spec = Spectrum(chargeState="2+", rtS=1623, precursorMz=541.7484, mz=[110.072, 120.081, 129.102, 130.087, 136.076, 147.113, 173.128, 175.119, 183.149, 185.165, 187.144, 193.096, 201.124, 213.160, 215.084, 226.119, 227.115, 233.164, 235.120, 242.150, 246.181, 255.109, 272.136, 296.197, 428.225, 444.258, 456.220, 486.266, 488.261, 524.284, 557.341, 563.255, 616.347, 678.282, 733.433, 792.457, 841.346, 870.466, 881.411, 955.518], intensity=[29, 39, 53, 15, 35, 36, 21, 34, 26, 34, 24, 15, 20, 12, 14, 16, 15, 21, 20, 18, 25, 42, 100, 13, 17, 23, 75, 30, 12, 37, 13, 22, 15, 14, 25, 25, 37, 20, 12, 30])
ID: IQYDWSDR
Conf.: 98%
Modifications: none
Chemical formula: C48H67N13O16
Precursor mass error: -0.6 ppm
Bond coverage: 4 of 7
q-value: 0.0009
From protein: Periplakin (PPL, F1N2K8)
Location: 348-355
Species: Bos taurus
Neutral mass: 1081.482 Da
Residues whose order the peaks leave open: I1-Q2, W5-D7
Annotated peaks: Y immonium (136.076), y1 (175.119), b2 (242.150), y2-H2O (272.136), y4 (563.255), y5 (678.282), y6 (841.346)

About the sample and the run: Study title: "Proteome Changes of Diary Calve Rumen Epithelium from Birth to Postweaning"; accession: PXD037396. The sample was prepared from Bos taurus. Rumen epithelium ground in liquid nitrogen, lysed in urea buffer, reduced, alkylated, acetone precipitated, trypsin digested and C18 desalted. Label-free nanoLC-MS/MS on a C18 column with a Q Exactive HF, data-dependent top-40 HCD. The sample: strain: Holstein; material: rumen epithelium. Protease: trypsin. How were the spectra acquired? On Q Exactive HF, using HCD.